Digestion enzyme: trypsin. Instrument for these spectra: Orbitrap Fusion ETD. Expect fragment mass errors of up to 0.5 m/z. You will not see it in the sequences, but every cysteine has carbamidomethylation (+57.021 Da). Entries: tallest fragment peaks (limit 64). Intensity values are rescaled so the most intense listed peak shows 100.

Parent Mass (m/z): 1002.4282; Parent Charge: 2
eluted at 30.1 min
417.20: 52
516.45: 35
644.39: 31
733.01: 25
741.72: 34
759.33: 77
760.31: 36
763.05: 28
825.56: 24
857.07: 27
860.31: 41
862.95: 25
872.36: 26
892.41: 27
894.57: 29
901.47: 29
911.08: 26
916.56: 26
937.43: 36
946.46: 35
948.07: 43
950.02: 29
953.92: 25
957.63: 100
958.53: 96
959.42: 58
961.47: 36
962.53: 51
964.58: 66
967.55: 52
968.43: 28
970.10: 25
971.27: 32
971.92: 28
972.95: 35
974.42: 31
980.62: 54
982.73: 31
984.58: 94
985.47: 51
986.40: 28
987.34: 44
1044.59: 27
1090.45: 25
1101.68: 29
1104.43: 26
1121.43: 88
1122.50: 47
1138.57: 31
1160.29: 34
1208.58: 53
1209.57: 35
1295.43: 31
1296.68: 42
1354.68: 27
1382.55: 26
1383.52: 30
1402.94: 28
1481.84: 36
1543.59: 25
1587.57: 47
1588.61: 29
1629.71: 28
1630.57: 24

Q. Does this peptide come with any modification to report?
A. No, none.

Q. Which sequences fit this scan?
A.
1) TCLSCSSSCTTDQVEIR (99%)

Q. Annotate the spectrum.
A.
  1121.43 y9
  759.33 y6
  1208.58 y10
  417.20 y3
  1587.57 b14
  1122.50 y9 isotope
  860.31 y7
  760.31 y6 isotope
  961.47 y8
  1209.57 y10 isotope
  516.45 y4
  1295.43 y11
  644.39 y5
  1588.61 b14 isotope
  1629.71 y14
  872.36 y15++
  1382.55 y12
  1104.43 y9-NH3
  862.95 y15-H2O++
  1630.57 y14 isotope

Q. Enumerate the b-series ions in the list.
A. b14.